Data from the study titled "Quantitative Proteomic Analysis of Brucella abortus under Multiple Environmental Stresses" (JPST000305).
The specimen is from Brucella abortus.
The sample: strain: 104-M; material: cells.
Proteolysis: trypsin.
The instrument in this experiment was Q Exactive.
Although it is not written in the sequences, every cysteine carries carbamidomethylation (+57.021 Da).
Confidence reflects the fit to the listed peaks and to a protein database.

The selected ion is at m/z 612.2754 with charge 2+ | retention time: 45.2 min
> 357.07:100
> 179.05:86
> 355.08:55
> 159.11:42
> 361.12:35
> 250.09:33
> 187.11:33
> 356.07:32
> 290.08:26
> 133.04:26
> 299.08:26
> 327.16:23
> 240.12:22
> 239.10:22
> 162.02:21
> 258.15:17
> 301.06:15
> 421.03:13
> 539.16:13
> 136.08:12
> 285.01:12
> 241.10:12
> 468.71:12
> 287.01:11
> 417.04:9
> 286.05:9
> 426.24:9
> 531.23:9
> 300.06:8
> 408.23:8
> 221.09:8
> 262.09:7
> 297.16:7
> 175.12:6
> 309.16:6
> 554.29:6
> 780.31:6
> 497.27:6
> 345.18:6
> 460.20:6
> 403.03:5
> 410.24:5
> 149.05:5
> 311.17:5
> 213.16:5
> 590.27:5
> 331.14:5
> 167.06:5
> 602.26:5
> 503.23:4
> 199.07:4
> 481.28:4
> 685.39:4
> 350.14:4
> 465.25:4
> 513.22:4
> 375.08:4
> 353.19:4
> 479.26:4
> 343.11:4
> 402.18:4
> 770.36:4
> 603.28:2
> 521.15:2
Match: SVASVAGLCEAC
ID confidence: 0.99
Alternative assignments: none found
Molecular formula: C48H82N14O19S2
Backbone bonds with an ion: 7 of 11
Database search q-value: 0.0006
Protein: Malate dehydrogenase (mdh, Q57AX1)
Observed mass: 1222.536 Da
Cleavage: one end was not made by the enzyme
Residues the ladder does not order: S1-V2, A6-L8, C9-E10
Fragment annotation: 133.04 is immonium C(cam); 159.11 is a2+; 179.05 is y1+; 187.11 is b2+; 250.09 is y2+; 258.15 is b3+; 327.16 is b4-H2O+; 331.14 is internal GLC; 345.18 is b4+; 361.12 is y3-H2O+; 402.18 is internal AGLC; 426.24 is b5-H2O+; 497.27 is b6-H2O+; 521.15 is y4-H2O+; 539.16 is y4+; 554.29 is b7-H2O+; 685.39 is b8+; 780.31 is y7+